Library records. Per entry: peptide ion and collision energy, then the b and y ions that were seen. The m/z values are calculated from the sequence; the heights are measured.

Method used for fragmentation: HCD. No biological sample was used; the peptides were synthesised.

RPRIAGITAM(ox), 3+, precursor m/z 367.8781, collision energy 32
166.0532 [100] = y1
205.6348 [9] = b3^2
237.0903 [12] = y2
254.1611 [9] = b2
297.6954 [3] = b5^2
326.2061 [63] = b6^2
382.7481 [44] = b7^2
410.2623 [8] = b3
433.2720 [82] = b8^2
468.7905 [19] = b9^2
651.4049 [11] = b6
764.4890 [4] = b7
865.5366 [3] = b8

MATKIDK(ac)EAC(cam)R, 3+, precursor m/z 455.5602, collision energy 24
175.1190 [2] = y1
203.0849 [9] = b2
335.1496 [3] = y2
353.1711 [1] = y5^2
406.1867 [10] = y3
531.2740 [12] = y8^2
535.2293 [8] = y4
581.7979 [64] = y9^2
617.3165 [100] = y10^2
705.3348 [5] = y5
820.3618 [9] = y6
933.4459 [11] = y7

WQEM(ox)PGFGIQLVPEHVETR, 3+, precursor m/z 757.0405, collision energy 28
175.1190 [2] = y1
276.1666 [6] = y2
315.1452 [16] = b2
321.1719 [3] = y5^2
405.2092 [2] = y3
434.2196 [25] = y7^2
444.1878 [8] = b3
483.7538 [5] = y8^2
504.2776 [2] = y4
591.2231 [15] = b4
604.3251 [3] = y10^2
641.3365 [6] = y5
689.3779 [3] = y12^2
762.9121 [2] = y13^2
770.3792 [3] = y6
791.4229 [2] = y14^2
839.9492 [48] = y15^2
867.4319 [100] = y7
892.3658 [4] = b7
913.4669 [5] = y16^2
949.3873 [5] = b8
966.5003 [12] = y8
977.9882 [15] = y17^2
997.4775 [1] = b17^2
1042.0175 [1] = y18^2
1062.4713 [5] = b9
1079.5844 [8] = y9
1190.5299 [7] = b10
1207.6429 [6] = y10
1303.6140 [4] = b11
1377.7485 [2] = y12

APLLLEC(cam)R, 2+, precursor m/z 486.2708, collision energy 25
169.0972 [32] = b2
175.1190 [2] = y1
282.1812 [35] = b3
335.1496 [11] = y2
395.2653 [22] = b4
402.2258 [4] = y6^2
450.7522 [100] = y7^2
464.1922 [33] = y3
508.3493 [7] = b5
577.2762 [83] = y4
637.3920 [3] = b6
690.3604 [77] = y5
803.4444 [59] = y6
900.4971 [6] = y7

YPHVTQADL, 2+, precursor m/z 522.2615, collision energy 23
132.1019 [48] = y1
247.1288 [59] = y2
261.1234 [2] = b2
318.1660 [9] = y3
363.6821 [10] = b6^2
398.1823 [4] = b3
399.2007 [7] = b7^2
446.2245 [3] = y4
456.7141 [100] = b8^2
497.2507 [11] = b4
547.2722 [4] = y5
598.2984 [9] = b5
726.3569 [25] = b6
783.3995 [2] = y7
797.3940 [63] = b7
880.4523 [2] = y8
912.4210 [95] = b8